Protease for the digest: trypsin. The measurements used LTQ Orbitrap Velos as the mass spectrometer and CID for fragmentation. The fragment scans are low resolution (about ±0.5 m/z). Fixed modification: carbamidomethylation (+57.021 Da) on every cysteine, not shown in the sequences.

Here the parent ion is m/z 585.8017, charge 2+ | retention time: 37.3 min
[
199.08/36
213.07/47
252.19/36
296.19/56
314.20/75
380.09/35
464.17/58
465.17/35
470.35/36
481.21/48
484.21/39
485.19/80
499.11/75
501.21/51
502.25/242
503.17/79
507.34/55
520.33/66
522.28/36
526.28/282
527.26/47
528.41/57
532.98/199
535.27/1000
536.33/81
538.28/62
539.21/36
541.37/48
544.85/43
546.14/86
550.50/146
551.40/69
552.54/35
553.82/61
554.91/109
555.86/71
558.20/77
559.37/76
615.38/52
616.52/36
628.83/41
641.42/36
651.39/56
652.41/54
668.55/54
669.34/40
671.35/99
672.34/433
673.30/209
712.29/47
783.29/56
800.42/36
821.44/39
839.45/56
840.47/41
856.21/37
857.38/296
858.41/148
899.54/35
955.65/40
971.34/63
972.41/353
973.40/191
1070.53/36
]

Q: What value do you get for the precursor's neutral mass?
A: Taking the proton mass 1.00728 off the m/z and then multiplying by 2 gives 1169.589 Da.

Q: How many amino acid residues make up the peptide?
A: 11 residues long.

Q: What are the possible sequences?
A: TPDGQGLSTYK(+4.03) (0.99)

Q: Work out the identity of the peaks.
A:
502.25  y4
615.38  y5
672.34  y6
800.42  y7
972.41  y9
535.27  y10(2+)
199.08  b2
499.11  b5
484.21  y4-H2O
485.19  y4-NH3
526.28  y10-H2O(2+)
481.21  b5-H2O
538.28  b6-H2O
857.38  b9 or y8
503.17  y4 13C
673.30  y6 13C
973.40  y9 13C

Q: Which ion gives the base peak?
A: That's y10(2+) at m/z 535.27, in other words the last 10 residues (PDGQGLSTYK), charge 2+.

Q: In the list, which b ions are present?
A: b2 and b5.

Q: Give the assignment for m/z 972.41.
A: m/z 972.41 represents y9, namely the last 9 residues (DGQGLSTYK), charge 1+.

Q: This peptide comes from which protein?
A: Proteasome adapter and scaffold protein ECM29 (ECPAS, Q5VYK3), residues 1057 to 1067.